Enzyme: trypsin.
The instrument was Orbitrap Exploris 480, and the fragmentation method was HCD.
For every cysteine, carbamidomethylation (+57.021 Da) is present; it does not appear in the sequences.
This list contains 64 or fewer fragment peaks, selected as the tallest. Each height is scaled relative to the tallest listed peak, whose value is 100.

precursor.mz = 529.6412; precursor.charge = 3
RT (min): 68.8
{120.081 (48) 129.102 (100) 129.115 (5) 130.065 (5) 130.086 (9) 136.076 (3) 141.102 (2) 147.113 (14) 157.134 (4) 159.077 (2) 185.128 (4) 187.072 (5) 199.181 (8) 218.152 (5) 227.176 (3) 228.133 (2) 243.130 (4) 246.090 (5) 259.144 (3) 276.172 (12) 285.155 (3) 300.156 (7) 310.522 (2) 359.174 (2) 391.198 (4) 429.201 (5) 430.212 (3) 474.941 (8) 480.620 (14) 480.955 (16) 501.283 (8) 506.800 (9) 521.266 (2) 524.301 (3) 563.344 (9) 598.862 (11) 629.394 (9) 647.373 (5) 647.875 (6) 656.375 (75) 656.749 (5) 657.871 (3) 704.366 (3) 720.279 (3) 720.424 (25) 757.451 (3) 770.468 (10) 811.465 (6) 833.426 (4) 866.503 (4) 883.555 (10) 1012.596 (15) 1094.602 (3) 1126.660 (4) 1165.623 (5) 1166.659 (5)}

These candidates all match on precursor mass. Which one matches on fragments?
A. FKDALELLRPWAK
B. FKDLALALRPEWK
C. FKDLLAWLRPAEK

A

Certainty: 99%
Annotation: 120.081 (immonium F), 129.102 (y1-H2O), 129.115 (immonium R), 130.086 (y1-NH3), 147.113 (y1), 157.134 (AL-CO internal), 159.077 (DA-CO internal), 185.128 (AL internal), 187.072 (DA internal), 199.181 (LL-CO internal), 218.152 (y2), 227.176 (LL internal), 259.144 (b2-NH3), 276.172 (b2), 300.156 (DAL internal), 391.198 (b3), 429.201 (DALE internal), 480.620 (y12³⁺), 480.955 (y12³⁺ isotope), 501.283 (y4), 506.800 (y8²⁺), 563.344 (y9²⁺), 598.862 (y10²⁺), 647.373 (y11-H2O²⁺), 647.875 (y11-H2O²⁺ isotope), 656.375 (y11²⁺), 704.366 (b6), 720.424 (y12²⁺), 770.468 (y6), 883.555 (y7), 1012.596 (y8), 1166.659 (b10-NH3)